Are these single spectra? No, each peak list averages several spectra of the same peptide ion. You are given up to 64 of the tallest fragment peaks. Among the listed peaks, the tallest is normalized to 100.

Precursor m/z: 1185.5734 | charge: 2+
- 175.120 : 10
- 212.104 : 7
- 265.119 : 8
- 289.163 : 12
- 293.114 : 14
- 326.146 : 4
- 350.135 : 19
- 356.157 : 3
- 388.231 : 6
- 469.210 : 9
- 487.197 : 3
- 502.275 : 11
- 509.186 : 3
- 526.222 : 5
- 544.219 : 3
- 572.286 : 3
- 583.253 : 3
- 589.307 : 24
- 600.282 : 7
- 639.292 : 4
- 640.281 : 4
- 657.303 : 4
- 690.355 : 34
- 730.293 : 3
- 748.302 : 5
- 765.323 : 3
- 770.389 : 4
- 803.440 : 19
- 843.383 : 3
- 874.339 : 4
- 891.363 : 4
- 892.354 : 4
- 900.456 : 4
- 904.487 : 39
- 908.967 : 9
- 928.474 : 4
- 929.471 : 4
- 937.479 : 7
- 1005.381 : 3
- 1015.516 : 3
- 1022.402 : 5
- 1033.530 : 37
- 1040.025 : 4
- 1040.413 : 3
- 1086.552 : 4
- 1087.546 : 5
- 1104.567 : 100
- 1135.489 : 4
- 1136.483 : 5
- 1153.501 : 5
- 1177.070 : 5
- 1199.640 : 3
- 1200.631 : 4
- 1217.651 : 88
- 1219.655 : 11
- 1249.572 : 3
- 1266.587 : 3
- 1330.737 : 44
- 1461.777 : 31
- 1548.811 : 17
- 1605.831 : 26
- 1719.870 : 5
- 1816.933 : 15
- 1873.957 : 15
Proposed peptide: YEGFGPNGSMIIAETLTSNVNR
ID confidence: 0.99
Other possibilities: none close
Mods: none
Chemical formula: C102H160N28O35S
Taxon: Escherichia coli
Stretches of unproven order: Y1-E2
Assigned peaks:
- 175.12: y1
- 289.16: y2
- 388.23: y3
- 502.28: y4
- 589.31: y5
- 690.36: y6
- 803.44: y7
- 904.49: y8
- 1033.53: y9
- 1104.57: y10
- 1217.65: y11
- 1330.74: y12
- 1461.78: y13
- 1548.81: y14
- 1605.83: y15
- 1719.87: y16
- 1816.93: y17
- 908.97: y17^2+
- 1873.96: y18
- 937.48: y18^2+
- 293.11: b2
- 350.14: b3
- 765.32: b7
- 1040.41: b10
- 1153.50: b11
- 1266.59: b12
- 572.29: y5-NH3
- 1015.52: y9-H2O
- 1086.55: y10-H2O
- 1087.55: y10-NH3
- 1199.64: y11-H2O
- 1200.63: y11-NH3
- 900.46: y17-NH3^2+
- 928.47: y18-H2O^2+
- 748.30: b7-NH3
- 891.36: b9-H2O
- 892.35: b9-NH3
- 1022.40: b10-H2O
- 1135.49: b11-H2O
- 1136.48: b11-NH3
- 265.12: a2
- 1177.07: precursor-NH3^2+
- 212.10: int(PN)
- 326.15: int(GPNG)
- 356.16: int(PNGS)
- 487.20: int(PNGSM)
- 600.28: int(PNGSMI)

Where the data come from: Sample source (organism): Escherichia coli. Fragmentation was carried out by HCD.